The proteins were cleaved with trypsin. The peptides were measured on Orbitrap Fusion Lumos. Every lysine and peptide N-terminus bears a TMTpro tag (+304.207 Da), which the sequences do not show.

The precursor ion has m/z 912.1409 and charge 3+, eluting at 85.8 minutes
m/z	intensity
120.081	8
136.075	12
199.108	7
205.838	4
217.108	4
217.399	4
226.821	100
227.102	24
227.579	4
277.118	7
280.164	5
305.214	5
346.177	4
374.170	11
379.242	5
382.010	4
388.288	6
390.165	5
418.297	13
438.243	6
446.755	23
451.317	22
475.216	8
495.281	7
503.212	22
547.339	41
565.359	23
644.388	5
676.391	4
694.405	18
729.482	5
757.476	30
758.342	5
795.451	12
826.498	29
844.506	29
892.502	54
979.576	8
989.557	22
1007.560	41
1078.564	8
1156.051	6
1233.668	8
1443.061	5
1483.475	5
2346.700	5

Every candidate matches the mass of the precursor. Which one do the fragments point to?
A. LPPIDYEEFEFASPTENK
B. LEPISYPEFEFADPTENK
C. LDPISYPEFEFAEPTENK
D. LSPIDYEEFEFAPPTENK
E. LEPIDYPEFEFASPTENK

The answer is B.

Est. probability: 0.99
Peak assignments: immonium F (120.081) | immonium Y (136.075) | internal PT (199.108) | internal EP (227.102) | internal EF (277.118) | intact tag (305.214) | internal PEF (374.170) | internal YPE (390.165) | b1 (418.297) | y5-17(2+) (438.243) | y5(2+) (446.755) | y1 (451.317) | internal PEFE (503.212) | b2 (547.339) | y2 (565.359) | b3 (644.388) | y3-18 (676.391) | y3 (694.405) | a4 (729.482) | b4 (757.476) | y4 (795.451) | b5-18 (826.498) | b5 (844.506) | y5 (892.502) | a6 (979.576) | b6-18 (989.557) | b6 (1007.560) | y7 (1078.564) | b8 (1233.668)